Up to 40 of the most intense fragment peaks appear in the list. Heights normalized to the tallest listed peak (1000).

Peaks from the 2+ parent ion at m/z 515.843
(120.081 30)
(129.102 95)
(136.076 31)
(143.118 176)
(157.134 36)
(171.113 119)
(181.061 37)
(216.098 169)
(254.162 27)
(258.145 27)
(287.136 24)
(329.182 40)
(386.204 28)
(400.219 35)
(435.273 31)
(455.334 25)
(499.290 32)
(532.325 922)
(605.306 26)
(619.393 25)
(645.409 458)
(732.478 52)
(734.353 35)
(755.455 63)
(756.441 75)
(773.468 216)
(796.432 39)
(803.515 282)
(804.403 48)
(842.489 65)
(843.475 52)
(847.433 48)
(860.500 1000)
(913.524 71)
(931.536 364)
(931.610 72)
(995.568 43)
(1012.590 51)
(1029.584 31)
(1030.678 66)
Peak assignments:
619.393,y5
732.478,y6
803.515,y7
931.610,y8
1030.678,parent
120.081,imm F
Leading candidate: VKALIRALF
Confidence in the match: good, 90%
Protein match: Centromere/kinetochore protein zw10 homolog (ZW10, O43264)
Species: Homo sapiens
Measured neutral mass: 1029.671 Da
Further peaks fit a co-eluting peptide: VASQLPRIF [z=2] - b2 171.113, b3 258.145, b4 386.204, y3 435.273, b5 499.290, y4 532.325, y5 645.409, y6 773.468, y7 860.500, y8 931.536

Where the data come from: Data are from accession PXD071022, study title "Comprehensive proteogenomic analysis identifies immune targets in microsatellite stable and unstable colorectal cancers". The sample was sourced from Homo sapiens. Experimental condition: material: primary tumor tissue (colon); clinical group: colorectal adenocarcinoma; extract: HLA class I peptides (W6/32 immunoprecipitation). A protease was not used on the sample before the peptides were measured. The peptides were measured on Orbitrap Ascend.